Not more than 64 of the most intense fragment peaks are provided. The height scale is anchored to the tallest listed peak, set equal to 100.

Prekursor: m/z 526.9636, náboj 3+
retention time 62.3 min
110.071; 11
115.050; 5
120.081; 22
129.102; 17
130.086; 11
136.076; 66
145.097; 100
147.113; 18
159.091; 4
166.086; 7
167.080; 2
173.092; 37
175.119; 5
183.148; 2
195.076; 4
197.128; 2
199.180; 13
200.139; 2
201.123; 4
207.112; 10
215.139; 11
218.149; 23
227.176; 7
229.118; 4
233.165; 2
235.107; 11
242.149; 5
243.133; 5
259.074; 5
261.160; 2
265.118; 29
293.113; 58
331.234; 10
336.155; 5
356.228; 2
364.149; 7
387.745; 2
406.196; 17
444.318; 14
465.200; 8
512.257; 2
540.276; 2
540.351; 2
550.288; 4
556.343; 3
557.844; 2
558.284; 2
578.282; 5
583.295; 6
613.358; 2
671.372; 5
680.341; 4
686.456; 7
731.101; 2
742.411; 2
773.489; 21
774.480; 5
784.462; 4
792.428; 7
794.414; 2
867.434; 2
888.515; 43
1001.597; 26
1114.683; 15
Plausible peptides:
* TAYELLDSK[GG]LLAK (0.99)
Modified residues: a diglycine remnant of ubiquitin on K9
Calculated mass: 1577.8665 Da
Precursor error: +1.6 ppm
Backbone bonds with an ion: 11 of 12
Ions assigned:
147.113	y1
218.149	y2
331.234	y3
444.318	y4
686.456	y5
773.489	y6
888.515	y7
1001.597	y8
1114.683	y9
557.844	y9^2+
173.092	b2
336.155	b3
465.200	b4
578.282	b5
129.102	y1-18
130.086	y1-17
200.139	y2-18
201.123	y2-17
613.358	y10-18^2+
145.097	a2
550.288	a5
199.180	int. LL-28
207.112	int. AY-28
215.139	int. EL-28
227.176	int. LL
229.118	int. LD
235.107	int. AY
243.133	int. EL
265.118	int. YE-28
293.113	int. YE
356.228	int. K[GG]L
364.149	int. AYE
406.196	int. YEL
540.351	int. K[GG]LLA
556.343	int. SK[GG]LL
136.076	Imm-Y

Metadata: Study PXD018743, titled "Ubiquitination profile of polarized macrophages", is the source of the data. This one is from Mus musculus. The sample was digested using trypsin. Data were collected with HCD fragmentation on Q Exactive.